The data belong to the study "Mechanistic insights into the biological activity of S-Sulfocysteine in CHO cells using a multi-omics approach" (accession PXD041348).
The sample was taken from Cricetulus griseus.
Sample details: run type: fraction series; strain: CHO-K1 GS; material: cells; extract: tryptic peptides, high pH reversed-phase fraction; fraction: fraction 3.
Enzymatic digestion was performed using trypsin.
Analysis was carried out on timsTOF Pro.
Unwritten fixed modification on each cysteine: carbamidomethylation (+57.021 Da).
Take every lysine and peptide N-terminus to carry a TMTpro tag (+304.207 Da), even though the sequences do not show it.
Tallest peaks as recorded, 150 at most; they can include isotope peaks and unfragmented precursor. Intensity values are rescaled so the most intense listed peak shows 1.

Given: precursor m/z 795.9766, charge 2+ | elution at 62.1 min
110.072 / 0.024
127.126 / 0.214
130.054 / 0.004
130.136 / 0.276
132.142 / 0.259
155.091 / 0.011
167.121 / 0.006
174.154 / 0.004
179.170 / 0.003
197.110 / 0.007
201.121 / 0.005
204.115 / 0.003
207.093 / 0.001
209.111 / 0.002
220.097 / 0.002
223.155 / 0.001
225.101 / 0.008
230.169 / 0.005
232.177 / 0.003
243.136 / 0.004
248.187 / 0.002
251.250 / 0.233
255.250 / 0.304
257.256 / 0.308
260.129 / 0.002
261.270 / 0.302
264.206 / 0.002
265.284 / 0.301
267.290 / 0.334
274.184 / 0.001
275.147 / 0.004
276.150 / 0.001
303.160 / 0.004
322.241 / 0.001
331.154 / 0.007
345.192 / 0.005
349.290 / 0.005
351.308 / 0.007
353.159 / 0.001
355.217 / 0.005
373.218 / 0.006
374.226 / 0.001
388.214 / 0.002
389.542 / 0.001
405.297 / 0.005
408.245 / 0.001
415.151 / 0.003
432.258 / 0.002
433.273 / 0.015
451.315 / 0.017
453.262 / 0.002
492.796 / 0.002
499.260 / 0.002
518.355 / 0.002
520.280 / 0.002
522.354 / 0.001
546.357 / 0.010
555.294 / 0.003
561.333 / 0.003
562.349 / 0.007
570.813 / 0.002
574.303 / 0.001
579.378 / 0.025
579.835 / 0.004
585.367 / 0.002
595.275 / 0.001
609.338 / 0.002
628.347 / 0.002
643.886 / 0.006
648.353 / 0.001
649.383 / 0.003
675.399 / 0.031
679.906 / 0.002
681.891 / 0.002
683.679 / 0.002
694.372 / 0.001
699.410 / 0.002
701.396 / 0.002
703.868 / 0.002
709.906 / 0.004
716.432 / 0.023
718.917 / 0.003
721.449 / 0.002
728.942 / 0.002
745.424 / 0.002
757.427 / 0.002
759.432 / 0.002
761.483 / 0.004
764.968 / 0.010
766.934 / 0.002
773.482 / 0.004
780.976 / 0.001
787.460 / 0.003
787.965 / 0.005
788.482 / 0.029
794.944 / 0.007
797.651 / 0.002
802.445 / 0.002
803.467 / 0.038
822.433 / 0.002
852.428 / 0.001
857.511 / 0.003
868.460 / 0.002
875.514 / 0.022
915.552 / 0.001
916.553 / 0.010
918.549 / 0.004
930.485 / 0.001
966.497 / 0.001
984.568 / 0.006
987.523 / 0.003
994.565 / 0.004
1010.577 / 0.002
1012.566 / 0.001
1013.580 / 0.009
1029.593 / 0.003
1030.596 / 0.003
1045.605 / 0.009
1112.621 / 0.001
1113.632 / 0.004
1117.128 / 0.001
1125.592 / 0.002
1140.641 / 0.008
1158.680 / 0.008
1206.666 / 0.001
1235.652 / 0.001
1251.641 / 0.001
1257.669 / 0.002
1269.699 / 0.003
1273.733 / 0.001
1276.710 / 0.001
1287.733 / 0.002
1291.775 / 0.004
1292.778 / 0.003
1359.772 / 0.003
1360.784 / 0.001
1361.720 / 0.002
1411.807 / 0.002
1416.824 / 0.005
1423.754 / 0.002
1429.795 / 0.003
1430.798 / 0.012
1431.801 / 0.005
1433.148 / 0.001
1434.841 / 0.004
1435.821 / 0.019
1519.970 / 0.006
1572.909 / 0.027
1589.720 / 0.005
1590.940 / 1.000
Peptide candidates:
1. QLEISHQK (fairly confident)
Modifications: only the fixed ones
Molecular formula: C58[13C]14H121N15[15N]4O20
Precursor error: +0.0 ppm
Explained intensity: 48%
Backbone bonds with an ion: 7 of 7
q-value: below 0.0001
Marked peaks: [(451.315, "y1"), (579.378, "y2"), (716.432, "y3"), (803.467, "y4"), (916.553, "y5"), (1158.680, "y7"), (433.273, "b1"), (546.357, "b2"), (675.399, "b3"), (788.482, "b4"), (875.514, "b5"), (1012.566, "b6"), (1140.641, "b7"), (562.349, "y2-17"), (699.410, "y3-17"), (857.511, "b5-18"), (994.565, "b6-18"), (787.460, "precursor-17(2+)"), (1590.940, "precursor"), (110.072, "imm H"), (127.126, "reporter"), (130.136, "reporter"), (132.142, "reporter"), (787.965, "precursor-17(2+) isotope")]